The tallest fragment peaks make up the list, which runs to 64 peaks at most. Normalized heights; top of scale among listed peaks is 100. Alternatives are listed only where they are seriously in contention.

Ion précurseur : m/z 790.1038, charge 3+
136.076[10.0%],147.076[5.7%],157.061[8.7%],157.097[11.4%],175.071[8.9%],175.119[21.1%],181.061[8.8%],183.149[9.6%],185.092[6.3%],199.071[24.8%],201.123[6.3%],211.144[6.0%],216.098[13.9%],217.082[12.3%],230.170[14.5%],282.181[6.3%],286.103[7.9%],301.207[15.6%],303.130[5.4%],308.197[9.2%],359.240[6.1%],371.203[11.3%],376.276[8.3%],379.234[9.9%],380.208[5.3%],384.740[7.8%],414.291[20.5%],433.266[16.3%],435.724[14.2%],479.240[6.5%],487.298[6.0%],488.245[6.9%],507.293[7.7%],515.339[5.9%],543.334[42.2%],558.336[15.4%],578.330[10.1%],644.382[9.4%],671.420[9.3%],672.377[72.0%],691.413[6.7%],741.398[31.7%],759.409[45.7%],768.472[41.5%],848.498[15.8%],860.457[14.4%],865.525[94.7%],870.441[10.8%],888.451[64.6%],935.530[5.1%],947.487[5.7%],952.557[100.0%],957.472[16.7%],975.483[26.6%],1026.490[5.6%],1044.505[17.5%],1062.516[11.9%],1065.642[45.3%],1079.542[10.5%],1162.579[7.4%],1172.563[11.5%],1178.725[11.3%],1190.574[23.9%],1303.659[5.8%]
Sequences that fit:
1. [TMT6plex]-ALEESESSQLISPPLAQAIR (99%)
Mods: a TMT 6/10/11-plex tag on the N-terminus | Formula: C100[13C]4H175N26[15N]O35 | Calculated monoisotopic mass: 2367.2848 Da | Matched intensity: 91% | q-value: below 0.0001 | Protein: Lamina-associated polypeptide 2, isoform alpha (TMPO, P42166) | Protein's organism: Homo sapiens | Stretches of unproven order: A18-I19
Marked peaks:
SS-CO internal: 147.076
SS-H2O internal: 157.061
SP-CO internal: 157.097
SS internal: 175.071
y1: 175.119
PL-CO internal: 183.149
SP internal: 185.092
ES-H2O internal: 199.071
IS internal: 201.123
PL internal: 211.144
SQ internal: 216.098
ES internal: 217.082
whole tag: 230.170
PLA internal: 282.181
b1: 301.207
SSQ internal: 303.130
PPL internal: 308.197
y3: 359.240
PPLA internal: 379.234
y7^2: 384.740
b2: 414.291
y8^2: 433.266
y4: 487.298
PPLAQ internal: 507.293
a3: 515.339
b3: 543.334
y5: 558.336
PPLAQA internal: 578.330
a4: 644.382
y6: 671.420
b4: 672.377
b5-H2O: 741.398
b5: 759.409
y7: 768.472
y8-NH3: 848.498
a6: 860.457
y8: 865.525
b6-H2O: 870.441
b6: 888.451
y9-NH3: 935.530
a7: 947.487
y9: 952.557
b7-H2O: 957.472
b7: 975.483
b8-H2O: 1044.505
b8: 1062.516
y10: 1065.642
a9: 1162.579
b9-H2O: 1172.563
y11: 1178.725
b9: 1190.574
b10: 1303.659

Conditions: Sample organism: Homo sapiens. Recorded for this sample: run type: fraction series; material: cells; fraction: 3. Peptides were generated by digestion with trypsin. Instrument: Q Exactive HF (fragmentation by HCD).